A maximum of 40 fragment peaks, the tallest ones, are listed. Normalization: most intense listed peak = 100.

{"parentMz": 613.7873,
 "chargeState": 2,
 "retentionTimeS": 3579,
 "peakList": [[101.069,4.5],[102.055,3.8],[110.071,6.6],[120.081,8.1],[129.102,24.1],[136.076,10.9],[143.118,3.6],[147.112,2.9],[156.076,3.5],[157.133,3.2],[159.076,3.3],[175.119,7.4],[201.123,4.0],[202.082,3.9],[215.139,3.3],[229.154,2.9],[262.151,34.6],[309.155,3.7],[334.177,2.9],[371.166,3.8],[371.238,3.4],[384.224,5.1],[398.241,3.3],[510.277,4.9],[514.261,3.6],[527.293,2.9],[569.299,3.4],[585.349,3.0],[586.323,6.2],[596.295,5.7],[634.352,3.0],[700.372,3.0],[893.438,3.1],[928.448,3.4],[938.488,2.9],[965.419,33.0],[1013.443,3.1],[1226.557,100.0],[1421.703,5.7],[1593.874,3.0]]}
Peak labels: imm(F) 120.081 | y1 175.119 | y2 262.151 | b10 965.419 | y10 1013.443
Call: GRGGNFGFGDSR 0.90
Molecular formula: C51H75N19O17
Monoisotopic mass: 1225.5588 Da
Precursor mass error: +1.0 ppm
Intensity explained: 25%
Bonds covered: 3 of 11
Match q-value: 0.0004
Species: Mus musculus
Order taken from the database: G1-R2, G3-D10

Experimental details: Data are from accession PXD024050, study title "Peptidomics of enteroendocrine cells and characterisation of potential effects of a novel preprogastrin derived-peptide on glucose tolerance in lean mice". The sample is from Mus musculus. Keep in mind that nobody digested this sample with a protease before measuring it. Measured on Q Exactive.